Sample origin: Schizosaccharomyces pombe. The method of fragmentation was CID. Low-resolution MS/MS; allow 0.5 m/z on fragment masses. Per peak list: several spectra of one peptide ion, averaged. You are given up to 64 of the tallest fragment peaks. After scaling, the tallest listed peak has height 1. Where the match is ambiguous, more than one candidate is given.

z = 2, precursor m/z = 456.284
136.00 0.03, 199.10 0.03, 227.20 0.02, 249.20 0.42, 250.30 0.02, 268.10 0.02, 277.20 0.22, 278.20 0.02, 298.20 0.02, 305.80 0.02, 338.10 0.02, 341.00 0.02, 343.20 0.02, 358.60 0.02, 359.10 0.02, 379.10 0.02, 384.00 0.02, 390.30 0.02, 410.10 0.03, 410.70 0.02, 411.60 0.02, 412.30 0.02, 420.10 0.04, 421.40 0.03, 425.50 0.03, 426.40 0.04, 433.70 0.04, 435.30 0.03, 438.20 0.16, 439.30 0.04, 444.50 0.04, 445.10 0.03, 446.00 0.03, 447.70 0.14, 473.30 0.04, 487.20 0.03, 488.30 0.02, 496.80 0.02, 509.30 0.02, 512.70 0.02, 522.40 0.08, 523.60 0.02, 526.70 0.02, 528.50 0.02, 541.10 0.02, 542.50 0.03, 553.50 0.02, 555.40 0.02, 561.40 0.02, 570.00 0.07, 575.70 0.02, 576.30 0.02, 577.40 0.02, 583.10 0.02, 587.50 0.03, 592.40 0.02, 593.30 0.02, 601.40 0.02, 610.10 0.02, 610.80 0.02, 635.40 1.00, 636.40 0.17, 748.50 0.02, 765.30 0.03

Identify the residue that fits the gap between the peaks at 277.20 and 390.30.
Gap 113.10: leucine or isoleucine (L/I), residue mass 113.08.

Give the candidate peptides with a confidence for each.
YIIYLVK [good, 95%]

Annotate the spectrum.
249.20 is a2 | 277.20 is b2 | 390.30 is b3 | 522.40 is y4 | 523.60 is y4 isotope | 635.40 is y5 | 636.40 is y5 isotope | 748.50 is y6

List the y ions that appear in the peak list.
y4, y5 and y6.

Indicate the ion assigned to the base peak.
What appears at m/z 635.40 is y5, namely the last 5 residues (IYLVK), charge 1+.